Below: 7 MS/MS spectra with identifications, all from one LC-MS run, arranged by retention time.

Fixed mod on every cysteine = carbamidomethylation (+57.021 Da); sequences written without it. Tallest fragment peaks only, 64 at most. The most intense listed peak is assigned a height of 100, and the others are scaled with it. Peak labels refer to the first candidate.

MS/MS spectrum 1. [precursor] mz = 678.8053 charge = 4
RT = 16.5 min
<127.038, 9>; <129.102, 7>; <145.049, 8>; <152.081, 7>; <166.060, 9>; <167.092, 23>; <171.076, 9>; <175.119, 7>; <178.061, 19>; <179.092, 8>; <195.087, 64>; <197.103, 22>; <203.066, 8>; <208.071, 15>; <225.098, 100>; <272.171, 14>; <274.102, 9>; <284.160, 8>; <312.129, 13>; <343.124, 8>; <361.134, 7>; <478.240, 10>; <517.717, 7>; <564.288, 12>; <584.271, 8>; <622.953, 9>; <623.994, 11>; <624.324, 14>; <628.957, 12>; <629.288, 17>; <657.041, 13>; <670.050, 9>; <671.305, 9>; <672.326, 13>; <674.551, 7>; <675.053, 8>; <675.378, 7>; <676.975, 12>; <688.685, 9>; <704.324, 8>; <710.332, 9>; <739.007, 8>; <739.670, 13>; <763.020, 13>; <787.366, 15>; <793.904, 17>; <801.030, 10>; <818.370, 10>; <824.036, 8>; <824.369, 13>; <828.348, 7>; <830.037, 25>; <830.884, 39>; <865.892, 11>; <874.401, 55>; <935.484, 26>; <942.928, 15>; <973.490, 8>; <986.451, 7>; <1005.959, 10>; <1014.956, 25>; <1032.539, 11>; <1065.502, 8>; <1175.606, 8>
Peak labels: {"175.119": "y1 +R", "272.171": "y2 +P", "564.288": "y10²⁺", "672.326": "y12²⁺ +SE", "787.366": "y14²⁺ +TE", "830.884": "y15²⁺ +S", "874.401": "y16²⁺ +S", "942.928": "y17²⁺ +H", "628.957": "y17³⁺", "986.451": "y18²⁺ +S", "1014.956": "y19²⁺ +G", "676.975": "y19³⁺", "739.007": "y21³⁺ +SV", "801.030": "y23³⁺ +DA", "830.037": "y24³⁺ +S", "657.041": "y25⁴⁺ +H", "225.098": "b2 +SH", "312.129": "b3 +S", "828.348": "b9", "973.490": "y9-NH3", "865.892": "y16-NH3²⁺", "1005.959": "y19-H2O²⁺", "517.717": "b11-H2O²⁺", "197.103": "a2", "674.551": "prec-NH3⁴⁺", "167.092": "internal-HG-CO", "195.087": "internal-HG", "203.066": "internal-SD", "274.102": "internal-SDA", "361.134": "internal-SDAS", "629.288": "y17³⁺ 13C"}
Plausible peptides:
1) SHSDASVGSHSSTESEHGSSSPRFPR | very high

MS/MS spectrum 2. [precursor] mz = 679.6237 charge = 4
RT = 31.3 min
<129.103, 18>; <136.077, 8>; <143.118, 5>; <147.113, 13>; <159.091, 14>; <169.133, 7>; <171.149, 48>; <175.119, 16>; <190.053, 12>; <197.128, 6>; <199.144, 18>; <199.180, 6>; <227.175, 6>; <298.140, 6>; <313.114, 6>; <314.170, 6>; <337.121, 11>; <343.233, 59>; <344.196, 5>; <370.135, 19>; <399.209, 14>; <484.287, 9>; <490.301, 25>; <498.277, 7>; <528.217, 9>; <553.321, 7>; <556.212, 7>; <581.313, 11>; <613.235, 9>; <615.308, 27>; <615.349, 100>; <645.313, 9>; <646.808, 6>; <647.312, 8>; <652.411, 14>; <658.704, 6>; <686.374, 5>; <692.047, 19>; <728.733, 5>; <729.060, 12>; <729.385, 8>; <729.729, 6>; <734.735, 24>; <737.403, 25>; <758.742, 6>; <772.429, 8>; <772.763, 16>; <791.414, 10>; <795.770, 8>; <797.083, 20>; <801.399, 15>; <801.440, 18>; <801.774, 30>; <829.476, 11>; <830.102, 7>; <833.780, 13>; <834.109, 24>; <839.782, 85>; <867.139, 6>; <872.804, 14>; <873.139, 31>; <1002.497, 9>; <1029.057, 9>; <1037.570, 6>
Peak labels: {"147.113": "y1 +K", "829.476": "y14²⁺", "553.321": "y14³⁺", "1037.570": "y18²⁺", "692.047": "y18³⁺", "734.735": "y19³⁺ +Q", "772.429": "y20³⁺ +L", "801.440": "y21³⁺ +S", "839.782": "y22³⁺ +D", "872.804": "y23³⁺ +V", "199.144": "b2 +VV", "314.170": "b3 +D", "129.103": "y1-H2O", "1029.057": "y18-NH3²⁺", "171.149": "a2", "772.763": "y20³⁺ 13C", "801.774": "y21³⁺ 13C", "873.139": "y23³⁺ 13C"}
Plausible peptides:
1) VVDSLQTSLDAETRSRNEALRVKK | high

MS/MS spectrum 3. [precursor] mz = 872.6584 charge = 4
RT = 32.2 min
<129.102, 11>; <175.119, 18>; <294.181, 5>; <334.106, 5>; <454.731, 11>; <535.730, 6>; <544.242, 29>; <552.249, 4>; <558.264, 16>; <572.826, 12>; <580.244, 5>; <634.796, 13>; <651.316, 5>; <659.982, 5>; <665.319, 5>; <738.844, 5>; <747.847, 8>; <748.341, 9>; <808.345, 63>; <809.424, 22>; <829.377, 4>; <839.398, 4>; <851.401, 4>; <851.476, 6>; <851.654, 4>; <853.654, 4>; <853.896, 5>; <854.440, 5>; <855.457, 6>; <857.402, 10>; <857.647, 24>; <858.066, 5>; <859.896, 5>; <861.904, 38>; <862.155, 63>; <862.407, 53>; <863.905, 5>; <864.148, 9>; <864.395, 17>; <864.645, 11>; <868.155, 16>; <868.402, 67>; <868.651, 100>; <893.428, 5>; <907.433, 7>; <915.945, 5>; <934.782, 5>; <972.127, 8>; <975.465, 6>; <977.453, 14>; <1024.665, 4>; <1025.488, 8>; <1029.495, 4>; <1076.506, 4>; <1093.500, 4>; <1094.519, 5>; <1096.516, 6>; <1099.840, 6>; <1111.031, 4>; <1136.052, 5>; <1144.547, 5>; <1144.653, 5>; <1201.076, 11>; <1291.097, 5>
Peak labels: {"175.119": "y1 +R", "454.731": "y7²⁺", "634.796": "y11²⁺", "747.847": "y13²⁺ +PE", "829.377": "y14²⁺ +Y", "893.428": "y15²⁺ +K", "1025.488": "y17²⁺ +TY", "1144.547": "y19²⁺ +TH", "1201.076": "y20²⁺ +I", "839.398": "y21³⁺ +D", "977.453": "y24³⁺ +ERE", "558.264": "b5", "544.242": "b9²⁺", "651.316": "b11²⁺ +IT", "915.945": "b15²⁺", "665.319": "b16³⁺ +Y", "738.844": "y13-H2O²⁺", "535.730": "b9-NH3²⁺", "907.433": "b15-NH3²⁺", "868.155": "prec-H2O⁴⁺", "868.402": "prec-NH3⁴⁺", "868.651": "prec-NH3⁴⁺ 13C"}
Plausible peptides:
1) (carb)-SVGRDEREDITHTYKYPEGSSEEREAFTR | high

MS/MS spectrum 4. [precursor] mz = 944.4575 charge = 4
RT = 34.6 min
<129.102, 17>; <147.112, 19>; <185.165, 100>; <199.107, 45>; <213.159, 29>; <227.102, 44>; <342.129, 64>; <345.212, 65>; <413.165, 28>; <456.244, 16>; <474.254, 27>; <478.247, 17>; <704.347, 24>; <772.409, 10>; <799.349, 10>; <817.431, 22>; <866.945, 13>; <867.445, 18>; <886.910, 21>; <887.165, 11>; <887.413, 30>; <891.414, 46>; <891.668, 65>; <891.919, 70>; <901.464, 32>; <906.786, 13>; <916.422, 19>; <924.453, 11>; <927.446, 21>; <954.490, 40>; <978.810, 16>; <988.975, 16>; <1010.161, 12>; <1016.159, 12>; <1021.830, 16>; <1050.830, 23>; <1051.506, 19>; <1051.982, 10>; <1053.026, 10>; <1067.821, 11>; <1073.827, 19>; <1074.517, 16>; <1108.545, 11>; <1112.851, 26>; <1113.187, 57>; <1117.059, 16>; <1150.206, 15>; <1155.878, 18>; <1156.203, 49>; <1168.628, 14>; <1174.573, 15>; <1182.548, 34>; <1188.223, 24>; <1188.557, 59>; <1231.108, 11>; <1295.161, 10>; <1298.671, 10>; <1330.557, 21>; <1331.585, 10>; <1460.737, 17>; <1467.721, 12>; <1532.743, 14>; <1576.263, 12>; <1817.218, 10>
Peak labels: {"147.112": "y1 +K", "345.212": "y3 +PT", "474.254": "y4 +E", "704.347": "y6 +TE", "817.431": "y7 +L", "954.490": "y8 +H", "1168.628": "y10 +TI", "1460.737": "y12 +YE", "866.945": "y15²⁺ +GSK", "924.453": "y16²⁺ +D", "988.975": "y17²⁺ +E", "1053.026": "y18²⁺ +K", "1117.059": "y19²⁺ +Q", "1174.573": "y20²⁺ +D", "1231.108": "y21²⁺ +L", "1295.161": "y22²⁺ +K", "906.786": "y23³⁺ +E", "1467.721": "y25²⁺ +SE", "978.810": "y25³⁺", "1021.830": "y26³⁺ +E", "1050.830": "y27³⁺ +S", "1074.517": "y28³⁺ +A", "1112.851": "y29³⁺ +D", "1155.878": "y30³⁺ +E", "1188.223": "y31³⁺ +P", "213.159": "b2 +VI", "129.102": "y1-H2O", "456.244": "y4-H2O", "1108.545": "y19-NH3²⁺", "891.414": "b16-NH3²⁺", "185.165": "a2", "199.107": "internal-PT", "227.102": "internal-PE", "342.129": "internal-PED", "413.165": "internal-PEDA", "867.445": "y15²⁺ 13C", "891.919": "b16-NH3²⁺ 13C", "1113.187": "y29³⁺ 13C", "1156.203": "y30³⁺ 13C", "1188.557": "y31³⁺ 13C"}
Plausible peptides:
1) VIPEDASESEEKLDQKEDGSKYETIHLTEEPTK | very high

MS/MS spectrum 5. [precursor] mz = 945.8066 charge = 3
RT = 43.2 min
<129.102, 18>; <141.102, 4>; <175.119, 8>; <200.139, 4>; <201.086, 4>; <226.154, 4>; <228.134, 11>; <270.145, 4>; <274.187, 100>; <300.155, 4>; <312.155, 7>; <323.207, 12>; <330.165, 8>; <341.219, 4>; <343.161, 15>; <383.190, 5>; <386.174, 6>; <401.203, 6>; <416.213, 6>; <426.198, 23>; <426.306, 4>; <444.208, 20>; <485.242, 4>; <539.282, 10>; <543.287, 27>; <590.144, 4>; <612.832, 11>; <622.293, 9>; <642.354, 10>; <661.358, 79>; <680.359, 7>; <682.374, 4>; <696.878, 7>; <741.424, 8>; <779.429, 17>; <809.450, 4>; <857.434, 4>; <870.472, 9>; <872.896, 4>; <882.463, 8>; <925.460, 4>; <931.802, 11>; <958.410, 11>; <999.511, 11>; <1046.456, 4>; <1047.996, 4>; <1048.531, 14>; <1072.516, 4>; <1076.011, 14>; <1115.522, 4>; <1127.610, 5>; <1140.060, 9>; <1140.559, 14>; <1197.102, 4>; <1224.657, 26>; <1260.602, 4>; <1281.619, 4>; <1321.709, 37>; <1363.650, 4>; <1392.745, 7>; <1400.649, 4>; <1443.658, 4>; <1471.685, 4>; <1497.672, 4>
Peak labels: {"175.119": "y1 +R", "274.187": "y2 +V", "543.287": "y5 +PGD", "642.354": "y6 +V", "741.424": "y7 +V", "870.472": "y8 +E", "999.511": "y9 +E", "1127.610": "y10 +K", "1224.657": "y11 +P", "612.832": "y11²⁺", "1321.709": "y12 +P", "661.358": "y12²⁺", "1392.745": "y13 +A", "696.878": "y13²⁺", "925.460": "y18²⁺", "1076.011": "y21²⁺ +GDE", "1140.060": "y22²⁺ +K", "228.134": "b2 +(carb)-AL", "343.161": "b3 +D", "444.208": "b4 +T", "857.434": "b8", "1115.522": "b10 +EE", "622.293": "b12²⁺ +AG", "1443.658": "b14 +AE", "1047.996": "b20²⁺", "1281.619": "b25²⁺", "426.198": "b4-H2O", "539.282": "b5-H2O", "1497.672": "b15-NH3", "200.139": "a2", "416.213": "a4", "201.086": "internal-EA", "226.154": "internal-PK", "312.155": "internal-LDT-H2O", "323.207": "internal-PPK", "330.165": "internal-LDT", "680.359": "internal-PPKEEV", "682.374": "internal-PKEEVV", "1140.559": "y22²⁺ 13C"}
Plausible peptides:
1) (carb)-ALDTLKGDEEAGAEAPPKEEVVPGDVR | very high

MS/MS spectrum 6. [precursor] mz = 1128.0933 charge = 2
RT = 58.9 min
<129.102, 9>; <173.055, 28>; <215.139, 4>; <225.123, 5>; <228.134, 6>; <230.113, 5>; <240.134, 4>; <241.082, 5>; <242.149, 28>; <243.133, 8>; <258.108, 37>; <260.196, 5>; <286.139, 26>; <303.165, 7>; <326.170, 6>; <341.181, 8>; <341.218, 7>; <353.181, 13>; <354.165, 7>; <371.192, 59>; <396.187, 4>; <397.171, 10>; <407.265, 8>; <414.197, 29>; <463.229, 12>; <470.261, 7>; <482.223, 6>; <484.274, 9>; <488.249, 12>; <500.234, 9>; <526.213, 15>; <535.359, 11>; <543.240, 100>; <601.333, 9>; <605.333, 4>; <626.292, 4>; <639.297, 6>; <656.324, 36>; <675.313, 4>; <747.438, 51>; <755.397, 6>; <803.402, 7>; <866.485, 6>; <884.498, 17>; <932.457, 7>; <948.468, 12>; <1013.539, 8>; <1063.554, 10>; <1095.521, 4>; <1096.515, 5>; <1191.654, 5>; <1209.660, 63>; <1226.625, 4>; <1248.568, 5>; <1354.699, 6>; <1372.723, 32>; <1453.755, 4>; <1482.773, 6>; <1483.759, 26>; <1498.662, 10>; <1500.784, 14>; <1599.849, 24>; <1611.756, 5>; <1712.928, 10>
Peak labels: {"260.196": "y2 +LK", "407.265": "y3 +F", "535.359": "y4 +K", "747.438": "y6 +PD", "884.498": "y7 +H", "1013.539": "y8 +E", "1209.660": "y10 +PV", "605.333": "y10²⁺", "1372.723": "y11 +Y", "1500.784": "y12 +Q", "1599.849": "y13 +V", "1712.928": "y14 +L", "173.055": "b1 +(carb)-E", "286.139": "b2 +L", "414.197": "b3 +Q", "543.240": "b4 +E", "656.324": "b5 +L", "755.397": "b6 +V", "803.402": "b13²⁺", "129.102": "y1-H2O", "866.485": "y7-H2O", "1191.654": "y10-H2O", "1482.773": "y12-H2O", "1483.759": "y12-NH3", "396.187": "b3-H2O", "397.171": "b3-NH3", "526.213": "b4-NH3", "639.297": "b5-NH3", "215.139": "internal-EL-CO", "225.123": "internal-EL-H2O", "228.134": "internal-VQ", "230.113": "internal-QE-CO", "242.149": "internal-LQ", "243.133": "internal-EL", "258.108": "internal-QE", "326.170": "internal-PVE", "341.181": "internal-PDK", "341.218": "internal-LVQ", "353.181": "internal-LQE-H2O", "371.192": "internal-LQE", "463.229": "internal-PVEH", "470.261": "internal-QELV", "484.274": "internal-LQEL", "488.249": "internal-VQYP", "601.333": "internal-PDKFL", "675.313": "internal-PVEHPD"}
Plausible peptides:
1) (carb)-ELQELVQYPVEHPDKFLK | very high

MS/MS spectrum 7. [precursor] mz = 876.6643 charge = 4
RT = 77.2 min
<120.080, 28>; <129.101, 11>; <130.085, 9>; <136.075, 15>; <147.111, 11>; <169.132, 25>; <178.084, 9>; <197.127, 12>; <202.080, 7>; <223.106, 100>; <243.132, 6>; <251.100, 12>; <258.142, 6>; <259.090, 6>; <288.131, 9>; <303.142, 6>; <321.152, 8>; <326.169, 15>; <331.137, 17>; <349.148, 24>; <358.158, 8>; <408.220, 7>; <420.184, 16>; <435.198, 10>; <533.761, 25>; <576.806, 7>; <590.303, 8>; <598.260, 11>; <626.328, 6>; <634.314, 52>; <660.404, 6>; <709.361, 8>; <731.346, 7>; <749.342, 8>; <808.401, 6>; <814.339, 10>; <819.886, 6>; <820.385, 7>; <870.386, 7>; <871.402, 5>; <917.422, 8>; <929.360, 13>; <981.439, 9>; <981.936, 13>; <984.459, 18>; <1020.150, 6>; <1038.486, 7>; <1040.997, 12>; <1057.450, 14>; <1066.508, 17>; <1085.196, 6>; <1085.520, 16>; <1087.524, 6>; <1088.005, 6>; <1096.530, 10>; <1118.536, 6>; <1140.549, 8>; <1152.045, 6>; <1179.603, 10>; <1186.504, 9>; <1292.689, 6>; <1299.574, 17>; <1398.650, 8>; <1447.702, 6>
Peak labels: {"147.111": "y1 +K", "435.198": "y3 +CQ", "598.260": "y4 +Y", "814.339": "y6 +SE", "929.360": "y7 +D", "1057.450": "y8 +K", "1186.504": "y9 +E", "1299.574": "y10 +L", "1398.650": "y11 +V", "981.439": "y16²⁺", "1152.045": "y19²⁺ +DII", "1085.196": "y27³⁺", "251.100": "b2 +SY", "129.101": "y1-H2O", "130.085": "y1-NH3", "258.142": "y2-NH3", "1085.520": "y18-H2O²⁺", "223.106": "a2", "326.169": "internal-PVE", "358.158": "internal-LED", "709.361": "internal-PVEVFH", "120.080": "Imm-F", "136.075": "Imm-Y", "981.936": "y16²⁺ 13C"}
Plausible peptides:
1) SYPVEVFHLEDIIEETGFVLEKDSEYCQK | high

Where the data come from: Sampled organism(s): Homo sapiens. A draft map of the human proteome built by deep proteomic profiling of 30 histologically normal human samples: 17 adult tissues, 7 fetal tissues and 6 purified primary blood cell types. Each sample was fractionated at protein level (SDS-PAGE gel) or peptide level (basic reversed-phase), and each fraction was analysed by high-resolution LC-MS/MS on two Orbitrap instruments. Sample details: clinical group: histologically normal; time: fetal; material: heart; extract: basic reversed-phase peptide fractionation; method: basic reversed-phase fractionation, LTQ Orbitrap Elite; fraction: 06. The protein sample was treated with trypsin for digestion. Precursor fragmentation: HCD.